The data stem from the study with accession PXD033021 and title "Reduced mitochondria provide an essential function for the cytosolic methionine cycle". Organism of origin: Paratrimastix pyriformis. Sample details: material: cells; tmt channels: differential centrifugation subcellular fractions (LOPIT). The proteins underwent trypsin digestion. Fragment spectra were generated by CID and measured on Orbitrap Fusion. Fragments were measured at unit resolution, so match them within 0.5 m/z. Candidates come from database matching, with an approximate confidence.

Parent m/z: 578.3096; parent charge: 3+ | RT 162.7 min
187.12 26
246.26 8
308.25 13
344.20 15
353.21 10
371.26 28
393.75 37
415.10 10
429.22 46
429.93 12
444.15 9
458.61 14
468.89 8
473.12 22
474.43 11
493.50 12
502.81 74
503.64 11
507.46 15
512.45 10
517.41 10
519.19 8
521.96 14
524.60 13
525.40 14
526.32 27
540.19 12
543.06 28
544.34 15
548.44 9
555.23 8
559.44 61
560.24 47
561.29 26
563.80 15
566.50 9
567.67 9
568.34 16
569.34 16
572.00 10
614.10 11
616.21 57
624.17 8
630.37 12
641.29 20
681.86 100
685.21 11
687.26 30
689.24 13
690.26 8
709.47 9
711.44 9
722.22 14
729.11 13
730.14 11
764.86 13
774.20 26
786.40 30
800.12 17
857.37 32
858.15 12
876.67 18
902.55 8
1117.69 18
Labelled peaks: 187.12 y2 | 353.21 y4-H2O | 371.26 y4 | 393.75 b6++ | 429.22 b7++ | 502.81 b8++ | 559.44 b9++ or b3 | 616.21 y6 | 681.86 b11++ | 687.26 b5 | 774.20 b13++ | 786.40 b6 | 857.37 b7 | 1117.69 b9 or y11
Suggested sequence: (tmt)-DTLGAVAFLNMPSPA (0.99)
Formula: C75[13C]4H126N17[15N]O23S; Calculated monoisotopic mass: 1731.9068 Da; Precursor error: +0.1 ppm; Intensity explained: 46%; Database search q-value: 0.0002; Protein: Uncharacterized protein (PAPYR_6525, A0ABQ8UKM1); Location: 941-955; Organism: Paratrimastix pyriformis; Measured neutral mass: 1731.907 Da